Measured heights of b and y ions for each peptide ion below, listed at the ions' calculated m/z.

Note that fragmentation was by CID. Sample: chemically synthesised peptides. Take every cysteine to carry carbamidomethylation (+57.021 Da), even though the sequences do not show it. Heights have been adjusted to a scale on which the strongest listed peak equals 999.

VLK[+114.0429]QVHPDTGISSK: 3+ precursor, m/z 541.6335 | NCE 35
213.1598 90 b2
321.1768 20 y3
354.1821 10 y7++
402.7085 160 y8++
410.2454 50 b6++
455.2976 110 b3
471.2380 330 y9++
491.2824 20 y5
516.2853 100 b8++
520.7722 150 y10++
566.8091 20 b9++
583.3562 20 b4
584.8015 90 y11++
592.3301 60 y6
651.8619 10 b11++
682.4246 40 b5
705.8704 999 y12++
738.8939 20 b13++
762.4125 180 y13++
804.4098 170 y8
819.4835 60 b6
941.4687 20 y9
1040.5371 10 y10

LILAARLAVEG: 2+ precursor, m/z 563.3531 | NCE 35
205.0819 120 y2
227.1754 160 b2
304.1503 400 y3
340.2595 80 b3
375.1874 40 y4
376.2631 20 b7++
411.2966 110 b4
450.2691 160 y9++
461.3158 220 b9++
482.3337 70 b5
488.2715 110 y5
506.8111 110 y10++
525.8372 999 b10++
638.4348 80 b6
644.3726 70 y6
715.4097 190 y7
751.5189 120 b7
786.4468 200 y8
822.5560 989 b8
899.5309 519 y9
921.6244 899 b9

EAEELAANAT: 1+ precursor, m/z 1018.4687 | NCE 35
447.2198 20 y5
572.2562 30 b5
643.2933 130 b6
689.3464 10 y7
714.3304 280 b7
818.3890 20 y8
828.3734 270 b8
899.4105 999 b9

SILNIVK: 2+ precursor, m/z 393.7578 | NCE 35
147.1128 20 y1
201.1234 250 b2
246.1812 10 y2
314.2074 30 b3
350.2418 10 y6++
473.3082 50 y4
541.3344 20 b5
586.3923 999 y5
640.4028 30 b6

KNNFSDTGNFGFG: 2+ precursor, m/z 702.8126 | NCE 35
223.1077 60 y2
280.1292 70 y3
357.1881 20 b3
427.1976 80 y4
489.7174 10 b9++
504.2565 100 b4
541.2405 40 y5
563.2516 70 b10++
591.2885 130 b5
598.2620 90 y6
665.2966 999 b12++
807.3632 140 b7
814.3366 70 y8
864.3846 40 b8
901.3687 140 y9
978.4276 160 b9
1048.4370 20 y10
1125.4960 260 b10
1162.4800 20 y11
1182.5175 220 b11

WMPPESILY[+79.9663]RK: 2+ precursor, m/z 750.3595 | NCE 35
543.2732 90 y8++
591.7996 999 y9++
657.3198 10 y10++
1085.5391 10 y8
1182.5918 30 y9

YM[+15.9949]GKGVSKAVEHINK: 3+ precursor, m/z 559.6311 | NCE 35
261.1557 79 y2
311.1060 79 b2
374.2398 53 y3
405.7271 79 y7++
434.2233 131 b8++
469.7745 105 y8++
496.2224 53 b4
511.2987 315 y4
513.2905 53 y9++
519.2761 79 b10++
583.7974 105 b11++
591.3355 105 y11++
640.3413 184 y5
652.3123 237 b6
655.3830 53 y12++
683.8937 999 y13++
708.8688 210 b13++
739.3444 263 b7
757.4114 158 y14++
765.8903 605 b14++
810.4468 263 y7
867.4393 53 b8

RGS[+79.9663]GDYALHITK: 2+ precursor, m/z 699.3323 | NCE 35
214.1299 180 b2
248.1605 410 y2
341.7159 40 y6++
358.6236 110 b6++
361.2445 240 y3
381.1282 50 b3
394.1422 50 b7++
423.2476 50 y7++
438.1497 120 b4
450.6842 50 b8++
480.7611 70 y8++
498.3035 400 y4
509.2718 150 y9++
519.2137 889 b9++
553.1766 999 b5
575.7557 539 b10++
592.7710 340 y10++
611.3875 290 y5
621.2817 80 y11++
626.2795 659 b11++
682.4246 789 y6
716.2399 110 b6
787.2770 110 b7
845.4880 689 y7
900.3611 410 b8
960.5149 30 y8
1017.5364 490 y9
1037.4200 250 b9
1150.5042 290 b10
1184.5348 130 y10
1251.5518 80 b11

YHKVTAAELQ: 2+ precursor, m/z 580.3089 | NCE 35
260.1605 220 y2
301.1295 340 b2
315.1739 20 b5++
350.6925 20 b6++
386.2110 40 b7++
389.2031 70 y3
429.2245 60 b3
430.2478 30 y8++
450.7323 140 b8++
460.2402 110 y4
498.7773 549 y9++
507.2744 999 b9++
528.2929 250 b4
531.2773 200 y5
629.3406 130 b5
632.3250 190 y6
700.3777 170 b6
731.3934 140 y7
771.4148 280 b7
859.4883 410 y8
900.4574 400 b8
996.5472 40 y9
1013.5414 619 b9

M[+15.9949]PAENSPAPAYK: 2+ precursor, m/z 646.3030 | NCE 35
245.0954 143 b2
310.1761 143 y2
316.1326 114 b3
381.2133 86 y3
445.1751 143 b4
478.2660 999 y4
524.2589 29 y10++
549.3031 57 y5
559.2181 114 b5
733.3879 400 y7
814.3400 228 b8
847.4308 514 y8
976.4734 514 y9
982.4299 114 b10
1047.5105 371 y10
1144.5634 57 y11
1145.4932 114 b11

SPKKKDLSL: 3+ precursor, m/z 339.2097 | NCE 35
132.1019 145 y1
157.0972 29 b3++
185.0921 29 b2
219.1339 43 y2
285.1921 29 b5++
399.2476 188 b7++
416.2686 72 y7++
442.7636 999 b8++
464.7949 87 y8++